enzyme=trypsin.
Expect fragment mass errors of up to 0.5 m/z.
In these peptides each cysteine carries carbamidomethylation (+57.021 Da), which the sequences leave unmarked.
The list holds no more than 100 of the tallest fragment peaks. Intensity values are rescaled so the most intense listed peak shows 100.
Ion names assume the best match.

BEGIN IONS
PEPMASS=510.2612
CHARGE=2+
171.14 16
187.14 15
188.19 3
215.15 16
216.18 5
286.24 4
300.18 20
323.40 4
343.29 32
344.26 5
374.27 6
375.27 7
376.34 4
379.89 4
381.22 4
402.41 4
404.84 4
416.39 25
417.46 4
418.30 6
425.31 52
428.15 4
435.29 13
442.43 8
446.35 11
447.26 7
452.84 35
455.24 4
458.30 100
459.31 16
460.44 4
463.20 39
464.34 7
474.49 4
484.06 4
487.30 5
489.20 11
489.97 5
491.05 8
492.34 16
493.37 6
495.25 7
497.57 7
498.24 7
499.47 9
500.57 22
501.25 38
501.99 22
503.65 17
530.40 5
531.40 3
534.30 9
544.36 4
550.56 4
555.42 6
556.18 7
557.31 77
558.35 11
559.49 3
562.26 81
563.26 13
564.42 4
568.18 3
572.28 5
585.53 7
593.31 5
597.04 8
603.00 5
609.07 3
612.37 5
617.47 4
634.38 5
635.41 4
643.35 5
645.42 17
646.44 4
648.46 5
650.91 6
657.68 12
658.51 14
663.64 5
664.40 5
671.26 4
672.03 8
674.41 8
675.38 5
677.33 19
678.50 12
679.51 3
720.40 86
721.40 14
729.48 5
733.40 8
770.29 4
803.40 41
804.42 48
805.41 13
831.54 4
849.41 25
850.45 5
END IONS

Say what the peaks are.
171.14 b2 | 300.18 b3 | 343.29 y3 | 416.39 y7-18^2 | 425.31 y7^2 | 435.29 a4 | 458.30 y4 | 459.31 y4 iso1 | 463.20 b4 | 464.34 b4 iso1 | 501.25 p-18^2 | 534.30 a5 | 544.36 b5-18 | 557.31 y5 | 558.35 y5 iso1 | 562.26 b5 | 563.26 b5 iso1 | 677.33 b6 | 720.40 y6 | 721.40 y6 iso1 | 849.41 y7 | 850.45 y7 iso1

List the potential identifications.
GLEYVDPAR
Confidence: almost certain

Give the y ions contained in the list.
y3, y4, y5, y6 and y7.

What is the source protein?
28S ribosomal protein S17, mitochondrial (A0A8W8K1A8), residues 132 to 140; the same sequence is also encoded elsewhere (other genes: 1).

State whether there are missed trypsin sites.
None.